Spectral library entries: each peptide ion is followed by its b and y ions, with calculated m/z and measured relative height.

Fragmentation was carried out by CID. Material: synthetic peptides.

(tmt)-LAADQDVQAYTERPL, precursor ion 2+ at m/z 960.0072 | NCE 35
343.254	186	b1
385.256	35	y3
414.291	151	b2
485.328	128	b3
489.256	23	y8++
514.298	70	y4
596.304	23	y10++
600.355	418	b4
615.346	197	y5
660.333	128	y11++
717.847	46	y12++
728.414	325	b5
753.365	35	y13++
778.409	116	y6
788.884	70	y14++
843.441	476	b6
845.934	383	b13++
849.446	163	y7
894.460	349	b14++
942.509	999	b7
977.505	70	y8
1070.568	93	b8
1076.573	453	y9
1141.605	116	b9
1191.600	58	y10
1304.668	93	b10
1319.659	279	y11
1405.716	23	b11
1434.686	105	y12
1505.723	93	y13
1534.759	35	b12
1576.760	139	y14
1690.860	35	b13

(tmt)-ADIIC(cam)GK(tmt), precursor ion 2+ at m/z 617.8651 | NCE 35
301.207	150	b1
376.276	280	y1
416.234	999	b2
433.297	270	y2
467.765	40	y6++
529.318	450	b3
593.328	589	y3
642.402	330	b4
706.412	430	y4
802.433	150	b5
819.496	719	y5
859.455	100	b6
934.523	240	y6

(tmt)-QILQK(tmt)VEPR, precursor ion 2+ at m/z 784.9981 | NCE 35
272.172	500	y2
358.229	250	b1
401.214	20	y3
471.313	130	b2
500.283	40	y4
535.360	100	b5++
549.845	40	y7++
584.397	200	b3
584.895	40	b6++
606.387	50	y8++
649.416	430	b7++
697.942	130	b8++
712.456	140	b4
857.541	100	y5
985.599	140	y6
1069.713	130	b5
1098.683	250	y7
1168.782	180	b6
1211.767	210	y8
1297.824	999	b7
1394.877	60	b8

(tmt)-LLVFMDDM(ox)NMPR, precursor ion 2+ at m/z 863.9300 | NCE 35
343.254	428	b1
456.338	571	b2
555.407	571	b3
664.291	428	y5
702.475	285	b4
779.317	571	y6
833.516	428	b5
948.543	999	b6
1025.385	143	y8
1063.570	856	b7
1172.453	428	y9
1271.522	285	y10
1384.606	285	y11

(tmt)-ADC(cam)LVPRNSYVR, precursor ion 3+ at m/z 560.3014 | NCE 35
175.119	80	y1
274.187	10	y2
301.207	30	b1
397.717	10	y6++
416.234	410	b2
437.251	80	y3
446.243	90	y7++
495.778	30	y8++
521.289	60	b7++
524.283	60	y4
552.320	20	y9++
576.265	180	b3
578.311	50	b8++
621.827	110	b9++
632.335	999	y10++
638.326	80	y5
689.349	509	b4
703.358	559	b10++
752.893	529	b11++
788.417	130	b5
891.480	10	y7